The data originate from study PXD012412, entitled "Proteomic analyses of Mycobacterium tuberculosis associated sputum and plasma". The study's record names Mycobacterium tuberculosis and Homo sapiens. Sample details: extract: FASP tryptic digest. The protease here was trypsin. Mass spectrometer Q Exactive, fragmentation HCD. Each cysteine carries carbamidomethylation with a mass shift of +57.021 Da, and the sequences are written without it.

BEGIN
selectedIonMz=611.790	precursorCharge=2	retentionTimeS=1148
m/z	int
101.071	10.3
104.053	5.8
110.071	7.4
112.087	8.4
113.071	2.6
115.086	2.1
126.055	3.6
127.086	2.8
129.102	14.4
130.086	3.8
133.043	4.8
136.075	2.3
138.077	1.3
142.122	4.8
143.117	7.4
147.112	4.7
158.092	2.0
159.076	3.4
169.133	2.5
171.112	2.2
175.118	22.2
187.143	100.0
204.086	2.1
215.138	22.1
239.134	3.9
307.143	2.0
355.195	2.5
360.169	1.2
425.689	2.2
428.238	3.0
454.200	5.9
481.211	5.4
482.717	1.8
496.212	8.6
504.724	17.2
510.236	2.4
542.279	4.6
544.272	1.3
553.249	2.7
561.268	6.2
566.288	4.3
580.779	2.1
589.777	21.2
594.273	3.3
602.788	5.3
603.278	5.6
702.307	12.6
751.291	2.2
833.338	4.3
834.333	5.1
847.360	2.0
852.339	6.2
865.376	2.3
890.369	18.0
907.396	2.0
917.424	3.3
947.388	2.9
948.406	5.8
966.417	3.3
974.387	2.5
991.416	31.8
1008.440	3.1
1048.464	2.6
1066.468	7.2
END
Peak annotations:
175.118 → y1
360.169 → y5(2+)
425.689 → y6(2+)
907.396 → y7
454.200 → y7(2+)
1008.440 → y8
504.724 → y8(2+)
561.268 → y9(2+)
215.138 → b2
1048.464 → b9
158.092 → y1-NH3
428.238 → y3-NH3
542.279 → y4-NH3
702.307 → y5-NH3
833.338 → y6-NH3
890.369 → y7-NH3
991.416 → y8-NH3
496.212 → y8-NH3(2+)
355.195 → b4-H2O
187.143 → a2
602.788 → precursor-H2O(2+)
603.278 → precursor-NH3(2+)
159.076 → int TG
104.053 → M immonium
112.087 → R-NH3 immonium
133.043 → C(cam) immonium
Proposed peptide: TITGMCNNRR
How sure: 99%
Chemical formula: C46H83N19O16S2
Explained intensity: 65%
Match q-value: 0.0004
From protein: Myeloperoxidase (MPO, P05164)
Position in protein: 175-184
Species: Homo sapiens
Order not fixed by the main ion series: C6-R9